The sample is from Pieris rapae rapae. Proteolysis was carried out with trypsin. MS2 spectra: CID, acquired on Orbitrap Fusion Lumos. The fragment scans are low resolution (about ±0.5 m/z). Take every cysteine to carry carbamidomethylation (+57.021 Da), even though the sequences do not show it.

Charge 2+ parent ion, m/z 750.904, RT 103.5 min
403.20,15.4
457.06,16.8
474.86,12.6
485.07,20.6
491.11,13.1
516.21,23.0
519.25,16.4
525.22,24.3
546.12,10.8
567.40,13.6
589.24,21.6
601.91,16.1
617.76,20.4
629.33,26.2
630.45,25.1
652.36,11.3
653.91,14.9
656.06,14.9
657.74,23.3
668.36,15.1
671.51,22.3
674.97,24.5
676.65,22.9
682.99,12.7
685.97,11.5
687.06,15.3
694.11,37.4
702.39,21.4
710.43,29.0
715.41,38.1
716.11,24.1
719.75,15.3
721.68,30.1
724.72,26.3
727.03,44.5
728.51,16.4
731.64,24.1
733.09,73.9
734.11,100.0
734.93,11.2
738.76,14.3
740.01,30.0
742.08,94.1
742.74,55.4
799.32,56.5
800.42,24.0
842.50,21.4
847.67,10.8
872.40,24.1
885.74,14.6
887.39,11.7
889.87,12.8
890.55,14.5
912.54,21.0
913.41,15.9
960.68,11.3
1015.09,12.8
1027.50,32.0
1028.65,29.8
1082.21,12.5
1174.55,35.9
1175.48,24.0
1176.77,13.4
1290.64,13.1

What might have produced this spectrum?
NPDFDIGLLLLDR
Conf.: very high, 99%
Alternatives: none

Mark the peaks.
742.08 → precursor-H2O++
799.32 → y_7+
694.11 → y_12++
1174.55 → y_10+
1027.50 → y_9+
629.33 → y_5+
872.40 → b_8+
800.42 → y_7+ 13C
1175.48 → y_10+ 13C
516.21 → y_4+
589.24 → b_5+
702.39 → b_6+
912.54 → y_8+
457.06 → b_4-NH3+
403.20 → y_3+

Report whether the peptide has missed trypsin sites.
No, none.

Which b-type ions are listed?
b5, b6 and b8.